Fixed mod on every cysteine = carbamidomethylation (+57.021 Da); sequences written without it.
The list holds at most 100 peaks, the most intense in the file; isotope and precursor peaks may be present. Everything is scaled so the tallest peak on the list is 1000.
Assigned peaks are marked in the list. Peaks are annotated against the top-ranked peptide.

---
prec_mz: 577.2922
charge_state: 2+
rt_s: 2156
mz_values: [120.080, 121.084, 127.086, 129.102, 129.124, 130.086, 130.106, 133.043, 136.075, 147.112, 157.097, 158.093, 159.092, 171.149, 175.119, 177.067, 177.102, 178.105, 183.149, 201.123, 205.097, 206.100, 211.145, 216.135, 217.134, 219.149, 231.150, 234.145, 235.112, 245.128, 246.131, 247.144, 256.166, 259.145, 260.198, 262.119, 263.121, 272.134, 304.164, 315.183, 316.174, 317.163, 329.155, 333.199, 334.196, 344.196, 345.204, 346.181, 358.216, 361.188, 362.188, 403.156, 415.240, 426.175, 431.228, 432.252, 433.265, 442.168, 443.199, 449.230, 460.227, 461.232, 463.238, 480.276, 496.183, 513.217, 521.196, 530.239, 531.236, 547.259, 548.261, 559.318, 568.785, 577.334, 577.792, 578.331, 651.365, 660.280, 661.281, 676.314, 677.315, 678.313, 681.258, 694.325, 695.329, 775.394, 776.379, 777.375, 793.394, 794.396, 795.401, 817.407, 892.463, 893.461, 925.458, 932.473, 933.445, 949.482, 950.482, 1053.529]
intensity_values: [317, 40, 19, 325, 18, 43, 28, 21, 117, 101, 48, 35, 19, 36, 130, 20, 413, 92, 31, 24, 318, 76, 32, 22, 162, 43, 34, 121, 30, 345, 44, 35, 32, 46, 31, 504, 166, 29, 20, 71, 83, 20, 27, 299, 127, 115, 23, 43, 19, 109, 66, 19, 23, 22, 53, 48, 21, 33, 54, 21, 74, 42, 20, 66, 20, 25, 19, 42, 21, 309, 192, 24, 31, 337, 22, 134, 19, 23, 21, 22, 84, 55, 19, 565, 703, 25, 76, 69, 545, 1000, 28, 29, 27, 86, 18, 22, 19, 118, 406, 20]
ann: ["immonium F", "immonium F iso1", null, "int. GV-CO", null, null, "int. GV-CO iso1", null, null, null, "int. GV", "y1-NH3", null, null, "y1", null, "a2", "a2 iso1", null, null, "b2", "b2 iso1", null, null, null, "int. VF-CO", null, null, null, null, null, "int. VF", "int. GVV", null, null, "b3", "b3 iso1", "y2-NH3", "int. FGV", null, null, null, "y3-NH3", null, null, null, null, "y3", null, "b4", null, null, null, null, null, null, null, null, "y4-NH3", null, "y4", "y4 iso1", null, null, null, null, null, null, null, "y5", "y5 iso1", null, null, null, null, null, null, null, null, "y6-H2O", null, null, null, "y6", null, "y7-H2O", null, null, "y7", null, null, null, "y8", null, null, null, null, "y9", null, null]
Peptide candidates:
#1 GFGVVFSNGNR (99%)
Modifications: none; Elemental formula: C51H76N16O15; Calculated mass: 1152.5676 Da; Precursor mass error: +1.9 ppm; Matched intensity: 45%; Bonds covered: 8 of 10; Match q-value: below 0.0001; Source protein: Cytochrome P450 2C29 (Cyp2c29, Q64458); Residues: 109-119; Precursor neutral mass: 1152.570 Da

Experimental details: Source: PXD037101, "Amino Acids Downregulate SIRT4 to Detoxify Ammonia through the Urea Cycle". Species of origin: Mus musculus. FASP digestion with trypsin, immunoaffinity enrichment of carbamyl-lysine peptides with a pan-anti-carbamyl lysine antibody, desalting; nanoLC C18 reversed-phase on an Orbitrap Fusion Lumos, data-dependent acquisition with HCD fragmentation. Experimental condition: material: liver; extract: carbamyl-lysine peptide immunoenrichment. The peptides come from proteins digested with trypsin. Fragmentation: HCD; instrument: Orbitrap Fusion Lumos.